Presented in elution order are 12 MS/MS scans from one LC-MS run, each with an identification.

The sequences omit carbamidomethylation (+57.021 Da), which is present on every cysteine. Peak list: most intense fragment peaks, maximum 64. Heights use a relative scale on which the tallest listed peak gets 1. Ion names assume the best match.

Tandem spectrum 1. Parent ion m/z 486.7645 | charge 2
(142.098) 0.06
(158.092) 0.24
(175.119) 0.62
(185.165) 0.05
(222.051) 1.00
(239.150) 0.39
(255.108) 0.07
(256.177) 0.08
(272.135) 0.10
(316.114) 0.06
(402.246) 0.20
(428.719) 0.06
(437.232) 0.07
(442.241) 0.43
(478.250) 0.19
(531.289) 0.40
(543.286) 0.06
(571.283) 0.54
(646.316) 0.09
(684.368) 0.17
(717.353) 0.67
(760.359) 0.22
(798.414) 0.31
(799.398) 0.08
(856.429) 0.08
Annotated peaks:
* 158.09 = y(1)-NH3
* 175.12 = y(1)
* 239.15 = b(2)-NH3
* 256.18 = b(2)
* 272.14 = y(2)-NH3
* 316.11 = internal ADE
* 402.25 = y(3)
* 428.72 = y(7)-NH3²⁺
* 437.23 = y(7)²⁺
* 442.24 = b(4)
* 478.25 = parent-NH3²⁺
* 531.29 = y(4)
* 543.29 = a(5)
* 571.28 = b(5)
* 646.32 = y(5)
* 684.37 = b(6)
* 717.35 = y(6)
* 798.41 = b(7)
* 856.43 = y(7)-NH3
Ranked matches:
#1 VRADELNR	99%
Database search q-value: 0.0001
Protein's organism: Cajanus cajan

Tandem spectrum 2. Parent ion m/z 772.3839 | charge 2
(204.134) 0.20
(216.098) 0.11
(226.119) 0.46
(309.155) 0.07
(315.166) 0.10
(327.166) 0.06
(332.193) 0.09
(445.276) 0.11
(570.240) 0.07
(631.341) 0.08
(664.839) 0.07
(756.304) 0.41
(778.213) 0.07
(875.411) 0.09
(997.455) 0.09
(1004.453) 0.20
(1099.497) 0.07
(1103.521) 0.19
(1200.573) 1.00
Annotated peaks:
* 204.13 = y(2)
* 216.10 = b(2)
* 315.17 = y(3)-NH3
* 327.17 = b(3)-NH3
* 332.19 = y(3)
* 445.28 = y(4)
* 570.24 = internal PVEED
* 631.34 = y(6)
* 664.84 = y(12)²⁺
* 875.41 = y(8)
* 1004.45 = y(9)
* 1099.50 = b(10)
* 1103.52 = y(10)
* 1200.57 = y(11)
Ranked matches:
#1 TNKPVEEDADIQGK	99%
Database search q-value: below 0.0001
Protein's organism: Cajanus cajan

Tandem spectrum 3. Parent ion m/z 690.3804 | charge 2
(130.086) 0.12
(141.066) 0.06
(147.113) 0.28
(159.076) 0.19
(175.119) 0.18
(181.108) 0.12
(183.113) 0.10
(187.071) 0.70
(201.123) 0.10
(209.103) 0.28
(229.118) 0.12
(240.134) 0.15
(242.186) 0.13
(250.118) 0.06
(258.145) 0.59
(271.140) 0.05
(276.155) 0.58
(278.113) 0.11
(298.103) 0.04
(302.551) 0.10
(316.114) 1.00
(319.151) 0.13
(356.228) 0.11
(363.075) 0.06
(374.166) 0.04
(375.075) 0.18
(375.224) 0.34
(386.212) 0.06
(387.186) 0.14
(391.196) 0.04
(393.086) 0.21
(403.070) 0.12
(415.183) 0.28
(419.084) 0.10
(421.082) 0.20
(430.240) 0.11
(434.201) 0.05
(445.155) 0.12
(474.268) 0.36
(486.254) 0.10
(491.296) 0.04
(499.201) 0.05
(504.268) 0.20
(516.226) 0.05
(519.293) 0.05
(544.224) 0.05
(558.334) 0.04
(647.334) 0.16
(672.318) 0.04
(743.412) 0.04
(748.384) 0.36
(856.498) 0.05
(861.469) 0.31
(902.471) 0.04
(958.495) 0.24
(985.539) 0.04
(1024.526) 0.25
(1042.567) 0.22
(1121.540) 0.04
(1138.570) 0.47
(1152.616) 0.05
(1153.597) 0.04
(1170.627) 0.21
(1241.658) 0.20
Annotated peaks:
* 130.09 = y(1)-NH3
* 147.11 = y(1)
* 242.19 = b(2)
* 258.15 = y(2)-H2O
* 276.16 = y(2)
* 356.23 = b(3)
* 374.17 = internal TGNT
* 375.22 = y(3)
* 391.20 = internal NYI
* 491.30 = a(4)
* 519.29 = b(4)
* 647.33 = y(6)
* 748.38 = y(7)
* 861.47 = y(8)
* 1024.53 = y(9)
* 1121.54 = y(10)-NH3
* 1138.57 = y(10)
Ranked matches:
#1 LKNYITGNTVEK	99%
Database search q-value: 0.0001
Protein's organism: Cajanus cajan

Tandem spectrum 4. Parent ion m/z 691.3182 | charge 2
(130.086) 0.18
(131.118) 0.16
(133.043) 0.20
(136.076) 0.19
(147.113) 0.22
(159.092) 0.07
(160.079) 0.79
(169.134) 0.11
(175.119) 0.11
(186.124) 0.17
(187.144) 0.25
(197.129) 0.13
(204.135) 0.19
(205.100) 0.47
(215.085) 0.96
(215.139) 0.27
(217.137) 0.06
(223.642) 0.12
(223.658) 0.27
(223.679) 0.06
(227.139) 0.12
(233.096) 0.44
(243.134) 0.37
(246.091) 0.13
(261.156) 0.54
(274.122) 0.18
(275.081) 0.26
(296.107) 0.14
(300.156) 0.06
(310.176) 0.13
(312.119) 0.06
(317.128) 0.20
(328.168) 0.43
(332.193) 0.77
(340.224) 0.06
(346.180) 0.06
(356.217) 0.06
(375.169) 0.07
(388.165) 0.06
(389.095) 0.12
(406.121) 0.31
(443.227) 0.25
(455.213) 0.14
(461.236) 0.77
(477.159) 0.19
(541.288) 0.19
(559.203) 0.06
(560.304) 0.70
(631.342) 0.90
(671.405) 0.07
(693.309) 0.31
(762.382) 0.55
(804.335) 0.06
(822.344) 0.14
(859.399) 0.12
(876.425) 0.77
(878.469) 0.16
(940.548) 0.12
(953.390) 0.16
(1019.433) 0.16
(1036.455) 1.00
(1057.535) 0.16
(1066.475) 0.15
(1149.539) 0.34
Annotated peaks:
* 130.09 = y(1)-NH3
* 133.04 = immonium C(cam)
* 147.11 = y(1)
* 186.12 = y(2)-H2O
* 187.14 = internal TL-CO
* 197.13 = internal TL-H2O
* 204.14 = y(2)
* 205.10 = a(2)
* 215.09 = b(2)-H2O
* 215.14 = internal TL
* 233.10 = b(2)
* 246.09 = internal NM
* 261.16 = y(3)
* 274.12 = internal LC
* 275.08 = internal CN
* 300.16 = internal AVE
* 317.13 = internal NMA
* 328.17 = b(3)-H2O
* 332.19 = y(4)
* 346.18 = b(3)
* 375.17 = internal TLC
* 388.17 = internal LCN
* 406.12 = internal CNM
* 443.23 = y(5)-H2O
* 461.24 = y(5)
* 477.16 = internal CNMA
* 560.30 = y(6)
* 631.34 = y(7)
* 762.38 = y(8)
* 859.40 = y(9)-NH3
* 876.43 = y(9)
* 1019.43 = y(10)-NH3
* 1036.46 = y(10)
* 1149.54 = y(11)
Ranked matches:
#1 MTLCNMAVEAGGK	99%
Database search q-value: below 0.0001
Protein's organism: Cajanus cajan

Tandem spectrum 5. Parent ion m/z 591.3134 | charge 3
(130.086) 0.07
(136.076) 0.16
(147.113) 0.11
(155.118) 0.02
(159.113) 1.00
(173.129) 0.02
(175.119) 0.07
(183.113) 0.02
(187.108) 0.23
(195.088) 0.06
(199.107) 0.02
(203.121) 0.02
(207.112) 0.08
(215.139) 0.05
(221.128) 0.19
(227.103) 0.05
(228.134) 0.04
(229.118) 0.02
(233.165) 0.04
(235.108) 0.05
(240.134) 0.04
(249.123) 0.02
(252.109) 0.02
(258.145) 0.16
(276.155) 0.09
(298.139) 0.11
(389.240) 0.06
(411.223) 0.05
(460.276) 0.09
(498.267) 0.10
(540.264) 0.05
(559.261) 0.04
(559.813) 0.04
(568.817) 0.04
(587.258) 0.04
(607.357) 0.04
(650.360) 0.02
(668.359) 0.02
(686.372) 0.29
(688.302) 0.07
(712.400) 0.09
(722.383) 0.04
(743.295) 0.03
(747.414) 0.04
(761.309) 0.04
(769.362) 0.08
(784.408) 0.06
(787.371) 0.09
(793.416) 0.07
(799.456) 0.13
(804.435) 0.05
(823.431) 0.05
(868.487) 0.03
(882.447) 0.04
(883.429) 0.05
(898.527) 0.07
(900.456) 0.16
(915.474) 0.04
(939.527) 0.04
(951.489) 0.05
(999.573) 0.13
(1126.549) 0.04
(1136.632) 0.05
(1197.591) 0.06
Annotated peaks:
* 130.09 = y(1)-NH3
* 136.08 = immonium Y
* 147.11 = y(1)
* 159.11 = a(2)
* 187.11 = b(2)
* 199.11 = internal PE-CO
* 207.11 = internal AY-CO
* 227.10 = internal PE
* 235.11 = internal AY
* 240.13 = b(3)-H2O
* 252.11 = internal NH
* 258.15 = b(3)
* 276.16 = y(2)
* 298.14 = internal PEA
* 389.24 = y(3)
* 411.22 = internal LPEA
* 460.28 = y(4)
* 540.26 = internal PEALE
* 559.81 = y(10)-H2O²⁺
* 568.82 = y(10)²⁺
* 668.36 = y(6)-H2O
* 686.37 = y(6)
* 784.41 = y(14)-H2O²⁺
* 793.42 = y(14)²⁺
* 799.46 = y(7)
* 898.53 = y(8)
* 999.57 = y(9)
* 1136.63 = y(10)
Ranked matches:
#1 SVAYTNHTVLPEALEK	99%
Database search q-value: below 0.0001
Protein's organism: Cajanus cajan

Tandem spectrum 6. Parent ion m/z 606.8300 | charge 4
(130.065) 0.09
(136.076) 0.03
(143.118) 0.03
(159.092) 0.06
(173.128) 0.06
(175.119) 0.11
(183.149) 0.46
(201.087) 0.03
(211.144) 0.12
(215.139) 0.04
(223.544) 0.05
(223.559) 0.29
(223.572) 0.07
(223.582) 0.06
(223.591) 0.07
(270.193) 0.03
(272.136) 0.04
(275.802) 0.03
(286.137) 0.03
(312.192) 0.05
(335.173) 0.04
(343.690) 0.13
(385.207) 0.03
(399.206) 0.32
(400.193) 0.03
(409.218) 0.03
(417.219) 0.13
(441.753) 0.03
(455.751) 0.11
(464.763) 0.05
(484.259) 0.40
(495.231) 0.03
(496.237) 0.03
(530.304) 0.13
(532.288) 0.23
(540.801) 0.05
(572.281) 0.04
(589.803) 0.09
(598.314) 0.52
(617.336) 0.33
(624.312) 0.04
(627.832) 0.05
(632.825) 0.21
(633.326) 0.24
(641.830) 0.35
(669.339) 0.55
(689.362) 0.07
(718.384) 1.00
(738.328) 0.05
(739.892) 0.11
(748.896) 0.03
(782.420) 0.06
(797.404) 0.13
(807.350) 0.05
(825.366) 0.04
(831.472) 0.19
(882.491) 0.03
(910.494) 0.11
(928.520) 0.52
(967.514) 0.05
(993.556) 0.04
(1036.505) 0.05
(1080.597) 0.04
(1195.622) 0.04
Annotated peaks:
* 175.12 = y(1)
* 183.15 = internal PI-CO
* 211.14 = internal PI
* 215.14 = internal LT
* 270.19 = b(2)
* 272.14 = y(2)-NH3
* 286.14 = internal GLD
* 312.19 = internal LTP
* 335.17 = b(5)²⁺
* 399.21 = b(6)²⁺
* 400.19 = y(3)-NH3
* 417.22 = y(3)
* 455.75 = b(7)²⁺
* 464.76 = y(8)²⁺
* 484.26 = b(8)²⁺
* 530.30 = y(4)
* 532.29 = b(4)
* 540.80 = b(9)²⁺
* 589.80 = b(10)-NH3²⁺
* 598.31 = b(10)²⁺
* 617.34 = y(5)
* 632.83 = b(11)-H2O²⁺
* 633.33 = b(11)-H2O²⁺ isotope
* 641.83 = b(11)²⁺
* 689.36 = b(12)-H2O²⁺
* 718.38 = y(6)
* 739.89 = b(13)-H2O²⁺
* 748.90 = b(13)²⁺
* 797.40 = b(6)
* 831.47 = y(7)
* 882.49 = a(7)
* 910.49 = b(7)
* 928.52 = y(8)
* 967.51 = b(8)
* 1080.60 = b(9)
* 1195.62 = b(10)
Ranked matches:
#1 RLFDHQLGLDSLTPITSIQNR	99%
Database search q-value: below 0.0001
Protein's organism: Cajanus cajan
Looks chimeric with: SGGHGVGWSPIIPYSFR/3 at m/z 606.31, with y(3) 409.22, b(6) 495.23, y(4) 572.28, y(5) 669.34, b(8) 738.33, y(6) 782.42, b(9) 825.37

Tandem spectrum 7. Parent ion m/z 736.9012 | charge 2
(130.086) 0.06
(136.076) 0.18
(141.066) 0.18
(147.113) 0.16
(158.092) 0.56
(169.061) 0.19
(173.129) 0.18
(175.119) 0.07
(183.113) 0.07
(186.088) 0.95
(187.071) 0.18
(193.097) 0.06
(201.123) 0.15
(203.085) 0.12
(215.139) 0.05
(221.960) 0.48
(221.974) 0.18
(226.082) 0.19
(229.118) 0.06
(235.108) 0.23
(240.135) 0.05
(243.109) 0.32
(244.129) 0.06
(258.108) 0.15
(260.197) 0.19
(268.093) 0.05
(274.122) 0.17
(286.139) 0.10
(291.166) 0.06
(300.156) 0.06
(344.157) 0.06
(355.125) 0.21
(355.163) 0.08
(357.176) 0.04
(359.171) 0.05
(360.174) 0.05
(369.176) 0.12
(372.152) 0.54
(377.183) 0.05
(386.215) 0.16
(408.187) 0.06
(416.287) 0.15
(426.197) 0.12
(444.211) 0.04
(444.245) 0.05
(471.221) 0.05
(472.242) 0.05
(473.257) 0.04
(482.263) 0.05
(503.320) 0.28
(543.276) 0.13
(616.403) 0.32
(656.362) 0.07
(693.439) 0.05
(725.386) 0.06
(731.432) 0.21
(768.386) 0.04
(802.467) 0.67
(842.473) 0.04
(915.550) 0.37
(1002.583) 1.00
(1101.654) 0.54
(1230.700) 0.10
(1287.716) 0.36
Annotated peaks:
* 130.09 = y(1)-NH3
* 147.11 = y(1)
* 158.09 = a(2)
* 169.06 = b(2)-NH3
* 173.13 = internal SI-CO
* 183.11 = internal SI-H2O
* 186.09 = b(2)
* 187.07 = internal GE
* 201.12 = internal SI
* 226.08 = b(3)-NH3
* 229.12 = internal EV
* 243.11 = b(3)
* 244.13 = internal SGV
* 258.11 = internal AGE
* 260.20 = y(2)
* 286.14 = internal GEV
* 300.16 = internal IAD
* 344.16 = a(4)
* 355.13 = b(4)-NH3
* 357.18 = internal AGEV
* 372.15 = b(4)
* 416.29 = y(4)
* 471.22 = b(5)
* 503.32 = y(5)
* 616.40 = y(6)
* 731.43 = y(7)
* 802.47 = y(8)
* 915.55 = y(9)
* 1002.58 = y(10)
* 1101.65 = y(11)
* 1230.70 = y(12)
* 1287.72 = y(13)
Ranked matches:
#1 NAGEVSIADLSGVLK	99%
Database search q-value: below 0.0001
Protein's organism: Cajanus cajan

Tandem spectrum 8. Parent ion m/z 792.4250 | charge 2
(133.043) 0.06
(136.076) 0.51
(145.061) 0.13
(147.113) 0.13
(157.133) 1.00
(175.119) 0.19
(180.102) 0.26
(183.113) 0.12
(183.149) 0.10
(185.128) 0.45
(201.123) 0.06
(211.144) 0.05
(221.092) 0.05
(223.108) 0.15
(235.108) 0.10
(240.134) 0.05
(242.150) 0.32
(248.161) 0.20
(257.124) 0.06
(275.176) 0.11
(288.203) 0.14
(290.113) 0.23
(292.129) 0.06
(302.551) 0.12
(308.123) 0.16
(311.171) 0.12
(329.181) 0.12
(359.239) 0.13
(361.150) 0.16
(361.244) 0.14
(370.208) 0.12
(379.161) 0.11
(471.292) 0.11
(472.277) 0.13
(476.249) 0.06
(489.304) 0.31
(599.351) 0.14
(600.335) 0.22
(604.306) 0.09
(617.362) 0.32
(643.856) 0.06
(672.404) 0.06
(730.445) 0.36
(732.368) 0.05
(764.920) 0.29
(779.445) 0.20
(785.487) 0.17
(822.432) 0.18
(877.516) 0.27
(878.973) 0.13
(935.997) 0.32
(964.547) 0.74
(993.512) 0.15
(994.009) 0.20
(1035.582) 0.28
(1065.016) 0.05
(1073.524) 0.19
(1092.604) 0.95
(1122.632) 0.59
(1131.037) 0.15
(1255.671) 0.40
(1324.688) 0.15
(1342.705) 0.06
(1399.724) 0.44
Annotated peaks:
* 136.08 = immonium Y
* 145.06 = internal GS
* 147.11 = y(1)
* 157.13 = a(2)
* 185.13 = b(2)
* 221.09 = internal YG
* 235.11 = internal SF
* 242.15 = b(3)
* 248.16 = y(2)
* 257.12 = internal QQ
* 290.11 = internal GSY-H2O
* 292.13 = internal YGA
* 308.12 = internal GSY
* 311.17 = b(4)-H2O
* 329.18 = b(4)
* 361.24 = y(3)
* 370.21 = internal IQQ
* 379.16 = internal SYGA
* 471.29 = y(4)-H2O
* 472.28 = y(4)-NH3
* 476.25 = internal SFIQ
* 489.30 = y(4)
* 599.35 = y(5)-H2O
* 600.34 = y(5)-NH3
* 617.36 = y(5)
* 730.45 = y(6)
* 877.52 = y(7)
* 964.55 = y(8)
* 1035.58 = y(9)
* 1092.60 = y(10)
* 1255.67 = y(11)
* 1324.69 = y(12)-H2O
* 1342.71 = y(12)
* 1399.72 = y(13)
Ranked matches:
#1 AIGSYGASFIQQLTK	99%
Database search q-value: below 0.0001
Protein's organism: Cajanus cajan

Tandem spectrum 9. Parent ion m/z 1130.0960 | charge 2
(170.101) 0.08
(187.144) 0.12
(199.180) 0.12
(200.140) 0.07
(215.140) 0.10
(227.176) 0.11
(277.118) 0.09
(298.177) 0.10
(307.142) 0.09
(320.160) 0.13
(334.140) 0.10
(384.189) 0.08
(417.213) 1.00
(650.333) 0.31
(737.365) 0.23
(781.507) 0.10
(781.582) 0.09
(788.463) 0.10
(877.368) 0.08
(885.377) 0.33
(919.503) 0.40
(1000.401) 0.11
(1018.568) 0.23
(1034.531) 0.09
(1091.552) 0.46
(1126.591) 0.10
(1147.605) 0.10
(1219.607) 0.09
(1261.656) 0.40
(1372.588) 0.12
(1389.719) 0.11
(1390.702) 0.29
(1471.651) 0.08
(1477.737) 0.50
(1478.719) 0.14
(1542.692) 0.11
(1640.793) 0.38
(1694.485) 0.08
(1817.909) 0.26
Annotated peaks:
* 199.18 = a(2)
* 227.18 = b(2)
* 298.18 = internal PSL
* 307.14 = y(2)
* 384.19 = internal QGPT
* 650.33 = y(5)
* 737.37 = y(6)
* 1034.53 = y(9)
* 1091.55 = y(10)
* 1219.61 = y(11)
* 1389.72 = y(13)
* 1817.91 = y(17)
Ranked matches:
#1 ILSQPSLMGLQGPTVSPVFCK	90%
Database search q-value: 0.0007
Protein's organism: Cajanus cajan

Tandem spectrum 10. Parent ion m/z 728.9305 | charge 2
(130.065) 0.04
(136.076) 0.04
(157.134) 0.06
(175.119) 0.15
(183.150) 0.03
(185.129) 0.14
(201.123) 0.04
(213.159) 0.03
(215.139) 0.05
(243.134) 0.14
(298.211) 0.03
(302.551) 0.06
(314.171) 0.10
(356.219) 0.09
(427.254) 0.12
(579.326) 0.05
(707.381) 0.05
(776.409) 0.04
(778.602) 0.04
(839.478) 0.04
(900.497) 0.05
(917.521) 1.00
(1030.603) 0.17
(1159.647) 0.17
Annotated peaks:
* 136.08 = immonium Y
* 157.13 = a(2)
* 175.12 = y(1)
* 185.13 = b(2)
* 215.14 = internal IE-CO
* 243.13 = internal IE
* 298.21 = b(3)
* 314.17 = internal AIE
* 356.22 = internal IEL
* 427.25 = b(4)
* 579.33 = y(5)
* 707.38 = y(6)
* 900.50 = y(8)-NH3
* 917.52 = y(8)
* 1030.60 = y(9)
* 1159.65 = y(10)
Ranked matches:
#1 LAIELPLQGAYIR	99%
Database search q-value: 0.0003
Protein's organism: Cajanus cajan

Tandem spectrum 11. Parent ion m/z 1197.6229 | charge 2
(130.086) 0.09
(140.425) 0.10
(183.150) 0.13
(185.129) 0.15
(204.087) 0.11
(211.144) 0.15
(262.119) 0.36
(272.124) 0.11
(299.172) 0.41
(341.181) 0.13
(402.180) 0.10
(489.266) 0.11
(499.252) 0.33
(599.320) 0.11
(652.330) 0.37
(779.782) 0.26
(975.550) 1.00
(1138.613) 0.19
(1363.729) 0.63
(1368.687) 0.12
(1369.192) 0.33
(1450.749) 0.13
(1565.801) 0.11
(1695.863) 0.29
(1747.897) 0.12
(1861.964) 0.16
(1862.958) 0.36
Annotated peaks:
* 130.09 = y(1)-NH3
* 183.15 = internal PL-CO
* 185.13 = b(2)
* 211.14 = internal PL
* 262.12 = internal NF
* 272.12 = internal AEA
* 299.17 = b(3)
* 489.27 = y(5)
* 499.25 = internal PLSNS
* 599.32 = internal PQYPL
* 652.33 = y(6)
* 975.55 = y(9)
* 1138.61 = y(10)
* 1363.73 = y(12)
* 1450.75 = y(13)
* 1747.90 = y(16)-NH3
* 1861.96 = y(17)
* 1862.96 = y(17) isotope
Ranked matches:
#1 AINFSPLSNSPQYPLIYAEAAK	90%
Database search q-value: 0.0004
Protein's organism: Cajanus cajan

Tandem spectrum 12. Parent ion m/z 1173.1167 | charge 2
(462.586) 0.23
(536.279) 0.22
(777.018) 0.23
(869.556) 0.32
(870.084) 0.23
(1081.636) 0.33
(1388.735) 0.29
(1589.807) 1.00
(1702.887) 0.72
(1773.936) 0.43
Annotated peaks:
* 869.56 = y(8)
* 1081.64 = y(10)
* 1388.74 = y(12)
* 1589.81 = y(14)
* 1702.89 = y(15)
* 1773.94 = y(16)
Ranked matches:
#1 VGGSTAVALSNFCPDLQILVAGR	90%
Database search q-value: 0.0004
Protein's organism: Cajanus cajan

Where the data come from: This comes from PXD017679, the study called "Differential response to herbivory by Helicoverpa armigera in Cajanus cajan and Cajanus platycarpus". The sample was taken from Cajanus cajan. The proteins had been digested by trypsin. Instrument | Q Exactive HF.